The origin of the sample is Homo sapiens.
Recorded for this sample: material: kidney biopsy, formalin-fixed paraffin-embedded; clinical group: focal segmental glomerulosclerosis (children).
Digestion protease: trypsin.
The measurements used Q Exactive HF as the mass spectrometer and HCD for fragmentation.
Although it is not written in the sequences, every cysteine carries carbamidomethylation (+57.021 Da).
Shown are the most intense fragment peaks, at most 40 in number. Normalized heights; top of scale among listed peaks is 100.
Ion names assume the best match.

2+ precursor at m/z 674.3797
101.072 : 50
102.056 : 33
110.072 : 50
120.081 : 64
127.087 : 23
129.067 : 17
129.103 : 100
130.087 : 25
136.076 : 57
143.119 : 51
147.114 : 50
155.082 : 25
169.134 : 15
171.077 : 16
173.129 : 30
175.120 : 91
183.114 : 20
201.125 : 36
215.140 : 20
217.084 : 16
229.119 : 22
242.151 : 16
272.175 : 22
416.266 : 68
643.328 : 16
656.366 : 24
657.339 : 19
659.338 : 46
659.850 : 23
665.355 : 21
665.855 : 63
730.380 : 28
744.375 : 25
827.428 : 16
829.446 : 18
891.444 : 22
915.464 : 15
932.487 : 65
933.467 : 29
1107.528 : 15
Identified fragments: {"175.120": "y1", "416.266": "y3", "932.487": "b8", "915.464": "b8-NH3", "665.355": "prec-H2O++", "665.855": "prec-NH3++", "101.072": "imm. Q", "102.056": "imm. E", "136.076": "imm. Y"}
Assignment: RLEAAYLDLQR - 60%
Neutral mass: 1346.745 Da